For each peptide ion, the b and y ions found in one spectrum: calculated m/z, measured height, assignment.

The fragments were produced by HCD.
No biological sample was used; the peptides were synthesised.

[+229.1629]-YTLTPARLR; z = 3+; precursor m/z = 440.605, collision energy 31
175.119  28.27 y1+; 288.203  7.61 y2+; 306.701  31.52 y5++; 357.224  7.61 y6++; 393.234  15.22 b1+; 413.767  6.52 y7++;
444.304  4.35 y3+; 464.290  22.83 y8++; 494.281  90.23 b2+; 516.806  30.44 b7++; 573.348  13.05 b8++; 607.365  100.00 b3+;
612.394  53.27 y5+; 708.413  32.62 b4+; 713.442  9.78 y6+; 826.526  8.70 y7+

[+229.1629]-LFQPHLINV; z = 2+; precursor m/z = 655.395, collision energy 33
232.129  5.00 y2+; 343.254  2.00 b1+; 345.213  1.00 y3+; 426.750  100.00 b5++; 483.292  50.00 b6++; 490.323  4.00 b2+;
539.834  17.00 b7++; 596.856  10.00 b8++; 618.381  22.00 b3+; 692.409  1.00 y6+; 715.434  1.00 b4+; 852.493  6.00 b5+;
965.577  1.00 b6+

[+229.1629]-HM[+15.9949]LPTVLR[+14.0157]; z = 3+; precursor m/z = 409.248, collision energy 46
184.118  23.00 b1++; 189.135  25.00 y1+; 257.636  4.00 b2++; 302.219  4.00 y2+; 367.229  100.00 b1+; 401.287  5.00 y3+;
502.335  8.00 y4+; 514.265  5.00 b2+; 599.388  6.00 y5+

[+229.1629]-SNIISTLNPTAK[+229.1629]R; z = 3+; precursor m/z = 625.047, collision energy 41
175.119  41.99 y1+; 266.692  1.00 y2++; 302.211  4.00 y3++; 317.202  21.00 b1+; 352.734  1.00 y4++; 401.261  33.01 y5++;
431.245  64.99 b2+; 458.282  13.00 y6++; 514.824  6.00 y7++; 532.377  3.00 y2+; 544.329  100.00 b3+; 565.348  5.00 y8++;
603.414  7.00 y3+; 608.864  11.00 y9++; 657.413  35.01 b4+; 665.406  11.00 y10++; 704.462  5.00 y4+; 721.948  4.00 y11++;
744.445  22.00 b5+; 778.970  4.00 y12++; 801.514  39.99 y5+; 845.493  22.00 b6+; 850.011  10.00 b12++; 915.557  18.01 y6+;
958.577  6.00 b7+; 1028.641  9.00 y7+; 1072.620  10.00 b8+; 1129.689  5.00 y8+; 1216.721  15.00 y9+; 1329.805  7.00 y10+

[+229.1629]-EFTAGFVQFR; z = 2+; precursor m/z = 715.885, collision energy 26
175.119  66.99 y1+; 322.187  11.00 y2+; 359.213  100.00 b1+; 450.246  9.00 y3+; 506.281  46.00 b2+; 549.314  11.00 y4+;
607.329  34.01 b3+; 678.366  37.01 b4+; 696.383  5.00 y5+; 735.387  28.00 b5+; 753.404  39.99 y6+; 824.441  37.99 y7+;
882.456  79.00 b6+; 925.489  48.00 y8+; 981.524  72.02 b7+; 1072.557  98.00 y9+; 1109.583  58.01 b8+

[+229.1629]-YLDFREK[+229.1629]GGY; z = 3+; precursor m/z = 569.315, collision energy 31
393.234  2.00 b1+; 506.318  2.00 b2+; 543.301  100.00 y7++; 621.345  54.00 b3+; 653.382  2.00 y4+; 657.356  1.00 y9++;
782.425  2.00 y5+

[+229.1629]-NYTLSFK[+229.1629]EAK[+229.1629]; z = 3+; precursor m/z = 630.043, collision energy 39
344.213  100.00 b1+; 376.276  64.01 y1+; 447.313  81.01 y2+; 467.310  30.00 y4++; 507.276  50.00 b2+; 540.845  23.00 y5++;
576.355  52.00 y3+; 584.361  41.99 y6++; 608.324  56.98 b3+; 640.903  36.01 y7++; 656.887  25.00 b7++; 691.426  35.01 y8++;
721.408  66.99 b4+; 756.927  11.00 b9++; 772.958  36.01 y9++; 808.440  26.00 b5+; 933.613  11.00 y4+; 955.509  8.00 b6+;
1080.682  7.00 y5+; 1167.714  12.00 y6+; 1280.798  3.00 y7+; 1381.846  3.00 y8+

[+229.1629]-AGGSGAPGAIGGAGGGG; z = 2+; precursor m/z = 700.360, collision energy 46
133.061  23.00 y2+; 190.082  9.00 y3+; 247.104  10.00 y4+; 301.207  13.00 b1+; 318.141  3.00 y5+; 358.229  7.00 b2+;
375.162  1.00 y6+; 415.250  9.00 b3+; 432.184  2.00 y7+; 502.282  18.99 b4+; 559.304  64.01 b5+; 630.341  100.00 b6+;
727.394  3.00 b7+; 784.415  38.99 b8+; 855.452  28.00 b9+

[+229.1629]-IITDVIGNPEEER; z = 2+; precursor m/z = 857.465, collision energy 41
175.119  58.01 y1+; 304.162  43.99 y2+; 343.254  83.98 b1+; 433.204  21.00 y3+; 456.338  29.00 b2+; 557.386  10.00 b3+;
562.247  2.00 y4+; 659.299  28.00 y5+; 672.413  100.00 b4+; 771.481  37.99 b5+; 773.342  6.00 y6+; 830.364  16.00 y7+;
884.565  11.00 b6+; 941.587  10.00 b7+; 943.448  12.00 y8+; 1042.516  46.00 y9+; 1055.630  9.00 b8+; 1157.543  8.00 y10+;
1258.591  14.00 y11+; 1371.675  16.00 y12+

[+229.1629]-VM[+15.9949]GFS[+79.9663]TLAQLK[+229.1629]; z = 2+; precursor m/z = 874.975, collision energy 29
329.239  81.01 b1+; 376.276  100.00 y1+; 476.274  23.00 b2+; 489.360  48.00 y2+; 533.295  10.00 b3+; 617.418  40.99 y3+;
680.364  16.00 b4+; 688.456  54.98 y4+; 801.540  21.00 y5+; 902.587  49.00 y6+; 1069.586  10.00 y7+; 1132.531  7.00 b8+;
1373.674  10.00 b10+; 1420.711  8.00 y10+

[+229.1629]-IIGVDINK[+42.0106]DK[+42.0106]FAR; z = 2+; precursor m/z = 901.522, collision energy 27
175.119  22.00 y1+; 246.156  4.00 y2+; 343.254  100.00 b1+; 393.224  5.00 y3+; 456.338  68.99 b2+; 513.360  16.00 b3+;
563.330  68.02 y4+; 612.428  20.00 b4+; 678.357  6.00 y5+; 727.455  54.00 b5+; 840.539  11.00 b6+; 962.505  10.00 y7+;
1075.589  23.00 y8+; 1190.616  9.00 y9+; 1239.715  14.00 b9+; 1346.706  12.00 y11+; 1459.790  6.00 y12+

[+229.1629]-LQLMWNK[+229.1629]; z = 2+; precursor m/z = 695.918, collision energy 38
343.254  79.98 b1+; 376.276  46.66 y1+; 471.313  100.00 b2+; 490.319  51.12 y2+; 584.397  60.01 b3+; 676.398  57.76 y3+;
715.437  60.01 b4+; 807.438  39.99 y4+; 901.517  13.33 b5+; 920.523  20.00 y5+; 1015.560  11.11 b6+; 1048.581  20.00 y6+

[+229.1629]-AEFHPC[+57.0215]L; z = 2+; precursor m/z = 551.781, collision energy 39
292.133  58.98 y2+; 301.207  13.00 b1+; 357.692  13.00 b4++; 389.185  39.99 y3+; 406.219  2.00 b5++; 430.250  87.01 b2+;
486.234  2.00 b6++; 577.318  100.00 b3+; 714.377  41.99 b4+